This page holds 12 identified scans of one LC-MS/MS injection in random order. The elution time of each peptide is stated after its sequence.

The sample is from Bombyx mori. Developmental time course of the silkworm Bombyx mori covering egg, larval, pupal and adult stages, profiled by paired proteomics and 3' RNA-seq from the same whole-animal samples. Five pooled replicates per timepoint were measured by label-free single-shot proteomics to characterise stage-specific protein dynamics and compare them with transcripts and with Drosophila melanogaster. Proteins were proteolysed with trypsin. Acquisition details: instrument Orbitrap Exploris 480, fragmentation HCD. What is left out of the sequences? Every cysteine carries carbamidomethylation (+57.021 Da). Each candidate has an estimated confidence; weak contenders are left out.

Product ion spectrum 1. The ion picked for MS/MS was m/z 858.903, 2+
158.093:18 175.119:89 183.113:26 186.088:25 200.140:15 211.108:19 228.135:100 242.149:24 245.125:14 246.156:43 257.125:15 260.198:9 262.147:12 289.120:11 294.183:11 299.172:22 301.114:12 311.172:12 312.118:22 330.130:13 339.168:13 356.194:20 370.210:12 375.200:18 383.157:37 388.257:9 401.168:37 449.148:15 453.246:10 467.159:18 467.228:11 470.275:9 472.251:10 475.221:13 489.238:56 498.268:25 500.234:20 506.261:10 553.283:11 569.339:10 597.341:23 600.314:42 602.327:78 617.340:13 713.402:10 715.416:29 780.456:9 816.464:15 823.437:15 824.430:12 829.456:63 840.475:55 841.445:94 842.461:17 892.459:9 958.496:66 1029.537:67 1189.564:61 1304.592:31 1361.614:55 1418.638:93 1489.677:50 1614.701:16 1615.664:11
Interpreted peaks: y1+ +R (175.119) | y2+ +A (246.156) | y3+ +E (375.200) | y4+ +N (489.238) | y5+ +L (602.327) | y6+ +I (715.416) | y7+ +N (829.456) | y8+ +E (958.496) | y9+ +A (1029.537) | y10+ +C (1189.564) | y11+ +D (1304.592) | y12+ +G (1361.614) | y13+ +G (1418.638) | y14+ +A (1489.677) | b2+ +LN (228.135) | b3+ +A (299.172) | b4+ +G (356.194) | y1-NH3+ (158.093) | y9-H2O++ (506.261) | b2-NH3+ (211.108) | b4-NH3+ (339.168) | a2+ (200.140) | internal NA (186.088) | internal AGGD (301.114)
Interpretation: LNAGGDCAENILNEAR
Probability correct: 99%
Other possibilities: none
Recorded at 73.0 min

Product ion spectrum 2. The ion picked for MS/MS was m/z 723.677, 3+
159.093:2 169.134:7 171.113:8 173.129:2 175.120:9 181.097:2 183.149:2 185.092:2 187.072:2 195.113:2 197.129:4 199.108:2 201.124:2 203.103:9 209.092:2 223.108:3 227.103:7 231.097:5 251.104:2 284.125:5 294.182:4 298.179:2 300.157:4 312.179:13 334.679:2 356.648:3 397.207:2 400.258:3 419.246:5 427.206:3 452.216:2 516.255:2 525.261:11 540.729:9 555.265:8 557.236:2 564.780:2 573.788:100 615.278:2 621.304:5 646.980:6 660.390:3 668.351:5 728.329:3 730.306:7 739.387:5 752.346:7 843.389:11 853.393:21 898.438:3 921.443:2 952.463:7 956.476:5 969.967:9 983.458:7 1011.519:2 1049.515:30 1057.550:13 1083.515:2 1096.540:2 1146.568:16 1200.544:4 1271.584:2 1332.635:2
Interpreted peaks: y1+ +R (175.120) | y2+ +H (312.179) | y3+ +D (427.206) | y4+ +Q (555.265) | y5+ +I (668.351) | y5++ (334.679) | y6+ +A (739.387) | y8+ +ED (983.458) | y9+ +L (1096.540) | y15++ (921.443) | y16++ +P (969.967) | y16+++ (646.980) | b2+ +TE (231.097) | a2+ (203.103) | a3+ (300.157)
Interpretation: TEPPEQYDLLEDAIQDHR
Probability correct: 99%
Other possibilities: none
Likely also present: LGEPPVTMSDMLR (2+), giving b2+ (171.113) | b4+ (397.207) | y3+ (419.246) | y5+ (621.304) | y6+ (752.346) | y7+ (853.393) | y8+ (952.463) | y9+ (1049.515) | y10+ (1146.568) | y12+ (1332.635)
Recorded at 92.1 min

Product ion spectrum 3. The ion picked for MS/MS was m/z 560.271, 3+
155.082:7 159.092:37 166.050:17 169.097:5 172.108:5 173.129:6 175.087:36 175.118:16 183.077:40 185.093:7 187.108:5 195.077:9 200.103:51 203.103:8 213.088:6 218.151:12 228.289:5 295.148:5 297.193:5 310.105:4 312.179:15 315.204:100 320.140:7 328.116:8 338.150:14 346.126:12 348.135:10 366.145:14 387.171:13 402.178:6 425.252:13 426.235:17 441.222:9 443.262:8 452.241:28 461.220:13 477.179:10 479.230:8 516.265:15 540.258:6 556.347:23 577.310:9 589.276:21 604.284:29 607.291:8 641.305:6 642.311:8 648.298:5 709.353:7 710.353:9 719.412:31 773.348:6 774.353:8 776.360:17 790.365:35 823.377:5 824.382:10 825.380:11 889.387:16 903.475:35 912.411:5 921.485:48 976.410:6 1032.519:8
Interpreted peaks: y1+ +R (175.118) | y2+ +H (312.179) | y3+ +E (441.222) | y4+ +Y (604.284) | y5+ +W (790.365) | b5+ (648.298) | b7+ +AG (776.360) | y2-NH3+ (295.148) | y5-NH3++ (387.171) | Imm-W (159.092)
Interpretation: KQFEDAGIWYEHR
Probability correct: 99%
Other possibilities: none
Recorded at 57.3 min

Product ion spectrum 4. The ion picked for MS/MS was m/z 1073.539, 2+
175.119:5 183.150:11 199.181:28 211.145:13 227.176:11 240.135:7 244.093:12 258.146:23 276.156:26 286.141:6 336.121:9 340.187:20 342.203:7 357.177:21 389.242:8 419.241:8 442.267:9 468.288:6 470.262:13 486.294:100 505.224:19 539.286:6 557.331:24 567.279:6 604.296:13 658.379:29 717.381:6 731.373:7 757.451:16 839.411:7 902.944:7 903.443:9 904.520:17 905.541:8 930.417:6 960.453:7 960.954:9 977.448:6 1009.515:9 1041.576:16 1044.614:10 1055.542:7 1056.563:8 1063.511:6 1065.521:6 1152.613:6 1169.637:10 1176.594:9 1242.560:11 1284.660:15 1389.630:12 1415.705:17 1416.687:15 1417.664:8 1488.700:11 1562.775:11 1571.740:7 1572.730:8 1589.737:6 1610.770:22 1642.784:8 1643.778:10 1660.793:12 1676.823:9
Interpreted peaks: y2+ +EK (276.156) | y3+ +L (389.242) | y4+ +P (486.294) | y5+ +A (557.331) | y6+ +T (658.379) | y7+ +V (757.451) | y8+ +F (904.520) | y9+ +H (1041.576) | y10+ +Q (1169.637) | y11+ +D (1284.660) | y12+ +M (1415.705) | y13+ +F (1562.775) | y14+ +N (1676.823) | y16++ +GA (902.944) | y17++ +D (960.453) | b2+ +LL (227.176) | b3+ +D (342.203) | b5+ +GA (470.262) | b7+ +NF (731.373) | b9+ +MD (977.448) | b11+ +QH (1242.560) | b12+ +F (1389.630) | b13+ +V (1488.700) | b14+ +T (1589.737) | b15+ +A (1660.793) | y2-H2O+ (258.146) | y4-H2O+ (468.288) | y10-NH3+ (1152.613) | b6-NH3+ (567.279) | b14-H2O+ (1571.740) | b14-NH3+ (1572.730) | b15-H2O+ (1642.784) | a2+ (199.181) | a5+ (442.267) | internal PL-CO (183.150) | internal PL (211.145) | internal DQ (244.093) | internal LDG (286.141) | internal PLE (340.187) | internal LDGA (357.177) | y16++ M+1 (903.443) | y17++ M+1 (960.954) | b15-H2O+ M+1 (1643.778)
Interpretation: LLDGANFMDQHFVTAPLEK
Probability correct: 99%
Other possibilities: none
Recorded at 100.1 min

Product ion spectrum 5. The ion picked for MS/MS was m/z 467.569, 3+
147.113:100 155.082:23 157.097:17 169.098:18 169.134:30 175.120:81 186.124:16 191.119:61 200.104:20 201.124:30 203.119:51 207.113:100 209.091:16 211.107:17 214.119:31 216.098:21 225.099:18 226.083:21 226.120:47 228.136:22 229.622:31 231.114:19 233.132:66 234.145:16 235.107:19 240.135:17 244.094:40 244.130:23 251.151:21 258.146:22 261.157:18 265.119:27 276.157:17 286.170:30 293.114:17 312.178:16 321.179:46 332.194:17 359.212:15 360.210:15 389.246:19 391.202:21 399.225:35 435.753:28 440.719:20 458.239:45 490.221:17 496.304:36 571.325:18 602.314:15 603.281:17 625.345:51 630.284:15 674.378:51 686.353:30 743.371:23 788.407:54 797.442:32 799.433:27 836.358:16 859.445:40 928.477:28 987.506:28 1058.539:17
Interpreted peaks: y1+ +R (175.120) | y2+ +H (312.178) | y4+ +AL (496.304) | y5+ +E (625.345) | y6+ +Y (788.407) | y7+ +A (859.445) | y9+ +GA (987.506) | y10+ +A (1058.539) | b2+ +VN (214.119) | a2+ (186.124)
Interpretation: VNEAGAAYEALHR
Probability correct: 99%
Other possibilities: none
Recorded at 50.0 min

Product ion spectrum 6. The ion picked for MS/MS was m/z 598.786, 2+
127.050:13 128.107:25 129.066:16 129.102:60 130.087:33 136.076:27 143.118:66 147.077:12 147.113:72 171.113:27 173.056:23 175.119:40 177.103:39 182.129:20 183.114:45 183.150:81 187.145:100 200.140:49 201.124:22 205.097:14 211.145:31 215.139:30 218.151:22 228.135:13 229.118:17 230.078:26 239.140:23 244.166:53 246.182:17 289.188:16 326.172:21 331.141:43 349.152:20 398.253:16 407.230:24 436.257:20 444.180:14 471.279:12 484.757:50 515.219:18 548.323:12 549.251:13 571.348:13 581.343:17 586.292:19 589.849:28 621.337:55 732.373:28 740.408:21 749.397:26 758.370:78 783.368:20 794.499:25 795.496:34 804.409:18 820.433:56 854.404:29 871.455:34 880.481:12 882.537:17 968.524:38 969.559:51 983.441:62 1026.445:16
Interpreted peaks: y1+ +K (147.113) | y2+ +A (218.151) | y3+ +A (289.188) | y4+ +F (436.257) | y6+ +GQ (621.337) | y7+ +Q (749.397) | y8+ +A (820.433) | b2+ +GD (173.056) | b3+ +G (230.078) | y1-H2O+ (129.102) | y1-NH3+ (130.087) | y2-H2O+ (200.140) | y2-NH3+ (201.124) | y7-NH3+ (732.373)
Interpretation: GDGFAQGQFAAK
Probability correct: 99%
Other possibilities: none
Recorded at 51.2 min

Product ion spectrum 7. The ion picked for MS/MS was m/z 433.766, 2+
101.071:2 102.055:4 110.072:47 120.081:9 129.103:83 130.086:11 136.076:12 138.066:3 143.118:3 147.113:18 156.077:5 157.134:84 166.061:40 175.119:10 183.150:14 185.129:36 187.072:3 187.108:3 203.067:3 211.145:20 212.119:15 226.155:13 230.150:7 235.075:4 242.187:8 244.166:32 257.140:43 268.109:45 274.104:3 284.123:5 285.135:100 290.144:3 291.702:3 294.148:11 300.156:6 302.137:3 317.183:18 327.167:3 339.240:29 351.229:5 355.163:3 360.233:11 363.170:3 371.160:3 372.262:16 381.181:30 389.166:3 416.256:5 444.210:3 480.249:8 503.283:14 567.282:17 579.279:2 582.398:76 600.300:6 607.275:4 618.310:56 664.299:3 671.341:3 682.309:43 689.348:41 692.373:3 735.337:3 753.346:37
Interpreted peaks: y1+ +K (147.113) | y2+ +P (244.166) | y3+ +K (372.262) | y5+ +PL (582.398) | y5++ (291.702) | y6++ +H (360.233) | b2+ +FH (285.135) | y1-H2O+ (129.103) | y1-NH3+ (130.086) | y2-H2O+ (226.155) | a2+ (257.140) | internal PLK (339.240) | Imm-H (110.072) | Imm-F (120.081)
Interpretation: FHPLKPK
Probability correct: 95%
Other possibilities: none
Likely also present: LADSVSM(ox)K (2+), giving b2+ (185.129) | y2+ (294.148) | b3+ (300.156) | y3+ (381.181) | y4+ (480.249) | y5+ (567.282) | y6+ (682.309) | y7+ (753.346)
Recorded at 25.7 min

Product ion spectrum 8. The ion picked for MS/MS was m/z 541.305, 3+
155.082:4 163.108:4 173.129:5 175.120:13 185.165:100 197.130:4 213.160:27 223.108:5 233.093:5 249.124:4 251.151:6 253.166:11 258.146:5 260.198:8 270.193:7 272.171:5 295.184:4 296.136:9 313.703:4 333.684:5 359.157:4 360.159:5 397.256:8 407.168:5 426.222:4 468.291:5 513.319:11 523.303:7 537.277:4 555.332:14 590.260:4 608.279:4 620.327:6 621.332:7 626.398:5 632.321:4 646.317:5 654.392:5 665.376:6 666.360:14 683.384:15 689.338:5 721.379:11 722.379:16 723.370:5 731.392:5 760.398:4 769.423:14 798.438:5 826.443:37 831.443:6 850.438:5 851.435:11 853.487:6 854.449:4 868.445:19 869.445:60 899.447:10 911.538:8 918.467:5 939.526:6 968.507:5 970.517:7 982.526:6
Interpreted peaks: y2+ +LK (260.198) | y3+ +H (397.256) | y4+ +A (468.291) | y5+ +S (555.332) | y6+ +Q (683.384) | y8+ +GL (853.487) | y9+ +D (968.507) | b2+ +LR (270.193) | b6+ (654.392) | b7+ +D (769.423) | b8+ +G (826.443) | b9+ +L (939.526) | y6-H2O+ (665.376) | y6-NH3+ (666.360) | y6-NH3++ (333.684) | b2-NH3+ (253.166) | b3-H2O++ (175.120) | b5-H2O+ (523.303) | a6+ (626.398) | a9+ (911.538) | internal SAH (296.136)
Interpretation: LRPSSLDGLQSAHLK
Probability correct: 99%
Other possibilities: none
Recorded at 54.6 min

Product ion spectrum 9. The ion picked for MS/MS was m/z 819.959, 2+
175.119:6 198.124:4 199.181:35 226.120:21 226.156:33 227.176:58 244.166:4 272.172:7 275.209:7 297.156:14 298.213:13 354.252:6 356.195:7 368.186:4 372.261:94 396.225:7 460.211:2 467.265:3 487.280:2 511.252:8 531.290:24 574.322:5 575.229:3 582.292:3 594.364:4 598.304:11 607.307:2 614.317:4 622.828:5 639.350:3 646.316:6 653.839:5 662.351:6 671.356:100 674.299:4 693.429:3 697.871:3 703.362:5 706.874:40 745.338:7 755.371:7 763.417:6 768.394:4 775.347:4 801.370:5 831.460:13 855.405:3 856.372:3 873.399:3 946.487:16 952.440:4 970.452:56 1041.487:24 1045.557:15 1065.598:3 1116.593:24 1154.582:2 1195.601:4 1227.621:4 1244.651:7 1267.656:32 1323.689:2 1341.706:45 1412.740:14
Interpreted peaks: y2+ +KK (275.209) | y3+ +P (372.261) | y5+ +SD (574.322) | y6+ +E (703.362) | y7+ +K (831.460) | y8+ +D (946.487) | y9+ +V (1045.557) | y10+ +A (1116.593) | y11+ +Q (1244.651) | y11++ (622.828) | y12+ +P (1341.706) | y12++ (671.356) | y13+ +A (1412.740) | y13++ (706.874) | y14++ +L (763.417) | b2+ +IL (227.176) | b3+ +A (298.213) | b6+ +PQA (594.364) | b7+ +V (693.429) | b10+ +DKE (1065.598) | b12+ +SD (1267.656) | y3-H2O+ (354.252) | y11-NH3+ (1227.621) | y11-NH3++ (614.317) | y12-H2O+ (1323.689) | y12-H2O++ (662.351) | y13-H2O++ (697.871) | a2+ (199.181) | internal PQ-CO (198.124) | internal PQ (226.120) | internal PK (226.156) | internal APQ (297.156) | internal PQAV (396.225) | internal PQAVD (511.252) | internal PQAVDK (639.350)
Interpretation: ILAPQAVDKESDPKK
Probability correct: 99%
Other possibilities: none
Recorded at 38.0 min

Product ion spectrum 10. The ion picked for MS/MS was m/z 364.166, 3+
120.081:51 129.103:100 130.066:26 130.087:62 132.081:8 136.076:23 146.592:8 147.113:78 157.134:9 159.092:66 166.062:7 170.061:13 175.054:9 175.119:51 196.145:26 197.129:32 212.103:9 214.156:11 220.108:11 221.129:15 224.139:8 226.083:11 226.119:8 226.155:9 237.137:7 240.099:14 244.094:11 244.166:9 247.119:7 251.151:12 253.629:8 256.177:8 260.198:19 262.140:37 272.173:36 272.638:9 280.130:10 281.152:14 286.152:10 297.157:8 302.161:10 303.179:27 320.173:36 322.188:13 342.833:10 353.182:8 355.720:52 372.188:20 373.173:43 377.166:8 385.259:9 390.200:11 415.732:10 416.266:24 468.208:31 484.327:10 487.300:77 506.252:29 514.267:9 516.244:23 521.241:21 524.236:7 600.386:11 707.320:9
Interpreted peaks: y1+ +K (147.113) | y2+ +D (262.140) | y3+ +Q (390.200) | y4+ +M (521.241) | y5+ +W (707.320) | y1-H2O+ (129.103) | y1-NH3+ (130.087) | y3-H2O+ (372.188) | y3-NH3+ (373.173) | b3-CH4SO+ (320.173) | b4-CH4SO+ (506.252) | precursor-CH4SO+++ (342.833) | Imm-W (159.092)
Interpretation: M(ox)VHWMQDK
Probability correct: 98%
Other possibilities: none
Recorded at 38.2 min

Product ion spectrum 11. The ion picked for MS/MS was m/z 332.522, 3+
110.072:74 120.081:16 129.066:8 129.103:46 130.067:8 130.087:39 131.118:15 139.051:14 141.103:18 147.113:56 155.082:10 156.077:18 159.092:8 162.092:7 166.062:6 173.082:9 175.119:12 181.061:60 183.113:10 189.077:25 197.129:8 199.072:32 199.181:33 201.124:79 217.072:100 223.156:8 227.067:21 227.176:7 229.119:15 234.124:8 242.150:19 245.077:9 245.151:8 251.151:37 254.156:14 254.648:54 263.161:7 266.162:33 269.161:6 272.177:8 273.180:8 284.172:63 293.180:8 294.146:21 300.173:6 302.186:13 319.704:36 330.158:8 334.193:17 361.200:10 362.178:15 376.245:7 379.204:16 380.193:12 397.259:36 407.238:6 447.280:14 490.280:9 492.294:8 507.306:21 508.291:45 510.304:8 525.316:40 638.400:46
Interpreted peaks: y1+ +K (147.113) | y2+ +H (284.172) | y3+ +L (397.259) | y4+ +Q (525.316) | y4++ (263.161) | y5+ +L (638.400) | y5++ (319.704) | y6++ +L (376.245) | b2+ +ED (245.077) | y1-H2O+ (129.103) | y1-NH3+ (130.087) | y2-H2O+ (266.162) | y4-H2O+ (507.306) | y4-NH3+ (508.291) | y4-NH3++ (254.648) | b2-H2O+ (227.067) | internal LQLH (492.294) | Imm-H (110.072)
Interpretation: EDLLQLHK
Probability correct: 99%
Other possibilities: none
Recorded at 53.7 min

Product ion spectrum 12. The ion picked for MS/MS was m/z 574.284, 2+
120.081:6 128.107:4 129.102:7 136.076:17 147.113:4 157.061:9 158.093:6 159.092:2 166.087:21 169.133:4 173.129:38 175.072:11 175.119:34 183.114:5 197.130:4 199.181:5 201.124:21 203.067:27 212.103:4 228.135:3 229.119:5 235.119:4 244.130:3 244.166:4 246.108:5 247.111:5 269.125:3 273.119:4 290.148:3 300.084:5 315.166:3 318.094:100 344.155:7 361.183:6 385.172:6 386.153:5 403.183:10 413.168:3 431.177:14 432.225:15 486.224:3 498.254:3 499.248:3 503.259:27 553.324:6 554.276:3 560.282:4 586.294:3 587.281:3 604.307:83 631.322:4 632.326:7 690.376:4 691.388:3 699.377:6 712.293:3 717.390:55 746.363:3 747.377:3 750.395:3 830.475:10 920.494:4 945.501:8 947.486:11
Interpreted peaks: y1+ +R (175.119) | y2+ +D (290.148) | y3+ +A (361.183) | y4+ +A (432.225) | y5+ +A (503.259) | y6+ +T (604.307) | y7+ +L (717.390) | y8+ +L (830.475) | y9+ +D (945.501) | b2+ +SD (203.067) | b3+ +D (318.094) | b4+ +L (431.177) | y1-NH3+ (158.093) | y2-NH3+ (273.119) | y3-NH3+ (344.155) | y6-H2O+ (586.294) | y6-NH3+ (587.281) | y7-H2O+ (699.377) | b3-H2O+ (300.084) | b4-H2O+ (413.168) | a2+ (175.072) | a4+ (403.183) | internal DL-CO (201.124) | internal DL (229.119) | internal TAA (244.130) | internal TAAA (315.166)
Interpretation: SDDLLTAAADR
Probability correct: 99%
Other possibilities: none
Recorded at 61.6 min